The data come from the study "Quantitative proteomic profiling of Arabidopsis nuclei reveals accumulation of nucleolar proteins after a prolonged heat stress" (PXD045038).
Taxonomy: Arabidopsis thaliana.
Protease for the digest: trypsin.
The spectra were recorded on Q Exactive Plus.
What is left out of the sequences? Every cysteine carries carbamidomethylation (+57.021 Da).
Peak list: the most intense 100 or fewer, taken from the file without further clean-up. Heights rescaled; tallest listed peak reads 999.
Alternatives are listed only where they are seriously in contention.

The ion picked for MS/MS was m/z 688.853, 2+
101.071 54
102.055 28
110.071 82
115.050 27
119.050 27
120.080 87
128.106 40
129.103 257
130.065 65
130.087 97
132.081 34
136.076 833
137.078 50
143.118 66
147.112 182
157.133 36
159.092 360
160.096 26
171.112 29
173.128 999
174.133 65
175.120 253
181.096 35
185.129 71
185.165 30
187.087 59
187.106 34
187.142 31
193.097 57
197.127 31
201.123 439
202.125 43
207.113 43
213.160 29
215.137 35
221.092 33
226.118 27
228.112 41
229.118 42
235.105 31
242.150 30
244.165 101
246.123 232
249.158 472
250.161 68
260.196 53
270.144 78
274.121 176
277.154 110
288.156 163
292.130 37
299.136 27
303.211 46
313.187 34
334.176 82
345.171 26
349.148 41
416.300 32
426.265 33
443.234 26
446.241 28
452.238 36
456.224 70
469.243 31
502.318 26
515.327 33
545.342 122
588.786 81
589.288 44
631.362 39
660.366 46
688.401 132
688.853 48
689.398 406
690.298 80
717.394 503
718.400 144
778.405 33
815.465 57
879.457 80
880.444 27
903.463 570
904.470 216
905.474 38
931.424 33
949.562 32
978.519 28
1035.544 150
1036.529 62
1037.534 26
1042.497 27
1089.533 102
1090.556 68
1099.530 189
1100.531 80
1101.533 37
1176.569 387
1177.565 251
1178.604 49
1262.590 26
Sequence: TVSWWGDEIKR
Confidence in the match: 99%
Modified residues: none | Chemical formula: C63H93N17O18 | Calculated monoisotopic mass: 1375.6884 Da | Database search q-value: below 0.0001
Annotated peaks: {"173.128": "a2", "903.463": "y7", "717.394": "y6", "201.123": "b2", "1176.569": "y9", "159.092": "imm W", "175.120": "y1", "1177.565": "y9 iso1", "246.123": "SW-CO internal", "904.470": "y7 iso1", "274.121": "SW internal", "288.156": "b3", "718.400": "y6 iso1", "545.342": "y4", "1089.533": "y8", "588.786": "y9 2+", "270.144": "b3-H2O", "456.224": "b4-H2O", "174.133": "a2 iso1", "688.853": "precursor 2+", "660.366": "y5", "303.211": "y2", "589.288": "y9 2+ iso1", "202.125": "b2 iso1", "905.474": "y7 iso2", "452.238": "y7 2+", "187.106": "VS internal", "416.300": "y3", "102.055": "imm E", "443.234": "y7-H2O 2+", "160.096": "imm W iso1"}